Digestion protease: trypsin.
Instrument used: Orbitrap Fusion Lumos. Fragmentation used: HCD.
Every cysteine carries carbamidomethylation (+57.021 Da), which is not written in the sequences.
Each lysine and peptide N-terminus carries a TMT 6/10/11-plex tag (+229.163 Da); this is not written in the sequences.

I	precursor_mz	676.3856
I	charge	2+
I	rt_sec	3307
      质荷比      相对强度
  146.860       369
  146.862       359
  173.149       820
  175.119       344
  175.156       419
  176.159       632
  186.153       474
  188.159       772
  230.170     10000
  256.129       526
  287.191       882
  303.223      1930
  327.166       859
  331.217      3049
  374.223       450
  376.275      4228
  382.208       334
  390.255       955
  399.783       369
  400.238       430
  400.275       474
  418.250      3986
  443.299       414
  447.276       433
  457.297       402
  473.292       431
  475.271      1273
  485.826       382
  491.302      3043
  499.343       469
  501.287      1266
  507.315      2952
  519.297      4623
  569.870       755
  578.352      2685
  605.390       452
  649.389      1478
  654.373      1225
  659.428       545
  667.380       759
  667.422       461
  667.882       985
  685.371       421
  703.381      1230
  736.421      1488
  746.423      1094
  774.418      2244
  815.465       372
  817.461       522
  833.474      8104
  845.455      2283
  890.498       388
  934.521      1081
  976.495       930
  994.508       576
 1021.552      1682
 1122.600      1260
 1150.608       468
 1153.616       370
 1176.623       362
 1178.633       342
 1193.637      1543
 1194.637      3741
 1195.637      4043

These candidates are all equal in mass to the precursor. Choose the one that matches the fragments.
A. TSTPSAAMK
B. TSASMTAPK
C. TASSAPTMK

A
Matched b and y fragment ions: 15 for A, 6 for B and 6 for C.

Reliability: confident
Identified fragments: 376.275 = y1, 507.315 = y2, 578.352 = y3, 649.389 = y4, 736.421 = y5, 833.474 = y6, 934.521 = y7, 1021.552 = y8, 331.217 = b1, 418.250 = b2, 519.297 = b3, 703.381 = b5, 774.418 = b6, 845.455 = b7, 976.495 = b8, 815.465 = y6-H2O, 400.238 = b2-H2O, 501.287 = b3-H2O, 685.371 = b5-H2O, 303.223 = a1, 390.255 = a2, 491.302 = a3, 746.423 = a6, 817.461 = a7, 667.380 = parent-H2O²⁺, 256.129 = int PSA, 327.166 = int PSAA, 230.170 = intact tag, 667.882 = parent-H2O²⁺+i